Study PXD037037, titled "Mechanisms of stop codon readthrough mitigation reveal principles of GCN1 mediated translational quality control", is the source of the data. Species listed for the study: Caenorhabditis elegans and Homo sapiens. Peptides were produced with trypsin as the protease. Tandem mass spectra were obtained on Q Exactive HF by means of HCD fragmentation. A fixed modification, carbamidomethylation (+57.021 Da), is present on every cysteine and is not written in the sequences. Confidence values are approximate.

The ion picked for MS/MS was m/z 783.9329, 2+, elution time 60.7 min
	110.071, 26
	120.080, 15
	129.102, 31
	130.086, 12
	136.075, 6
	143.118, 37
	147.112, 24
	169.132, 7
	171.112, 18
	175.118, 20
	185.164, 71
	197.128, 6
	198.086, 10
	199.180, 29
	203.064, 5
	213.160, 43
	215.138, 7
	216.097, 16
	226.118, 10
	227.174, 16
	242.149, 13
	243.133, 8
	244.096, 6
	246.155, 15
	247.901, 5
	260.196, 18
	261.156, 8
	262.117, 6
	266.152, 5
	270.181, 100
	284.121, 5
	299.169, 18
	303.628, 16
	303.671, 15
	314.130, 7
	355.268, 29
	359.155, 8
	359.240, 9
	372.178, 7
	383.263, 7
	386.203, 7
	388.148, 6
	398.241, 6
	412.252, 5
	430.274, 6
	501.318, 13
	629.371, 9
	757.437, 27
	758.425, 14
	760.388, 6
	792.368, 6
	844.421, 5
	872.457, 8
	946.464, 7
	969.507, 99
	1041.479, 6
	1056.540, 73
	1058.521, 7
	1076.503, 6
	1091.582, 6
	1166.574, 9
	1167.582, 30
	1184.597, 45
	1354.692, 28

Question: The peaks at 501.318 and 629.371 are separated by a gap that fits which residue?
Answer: A difference of 128.053 is observed; it matches glutamine (Q), residue mass 128.059.

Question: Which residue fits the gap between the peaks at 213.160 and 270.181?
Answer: Gap: 57.021 | Match: glycine (G) | Residue mass: 57.021

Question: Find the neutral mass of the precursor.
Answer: With 1.00728 as the proton mass, (m/z − 1.00728) × 2 = 1565.851 Da.

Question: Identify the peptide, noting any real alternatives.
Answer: IVGIQSPDQQAALAR [almost certain]

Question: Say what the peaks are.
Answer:
- 175.118: y1+
- 246.155: y2+
- 359.240: y3+
- 430.274: y4+
- 501.318: y5+
- 629.371: y6+
- 757.437: y7+
- 872.457: y8+
- 969.507: y9+
- 1056.540: y10+
- 1184.597: y11+
- 1354.692: y13+
- 213.160: b2+
- 270.181: b3+
- 383.263: b4+
- 1167.582: y11-NH3+
- 185.164: a2+
- 355.268: a4+
- 143.118: int GI-CO
- 171.112: int GI
- 198.086: int QS-H2O
- 216.097: int QS
- 242.149: int IQ
- 299.169: int GIQ
- 386.203: int GIQS
- 398.241: int VGIQ

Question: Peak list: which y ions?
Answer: y1, y2, y3, y4, y5, y6, y7, y8, y9, y10, y11 and y13.

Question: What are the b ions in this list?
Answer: b2, b3 and b4.

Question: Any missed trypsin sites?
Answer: Zero missed sites.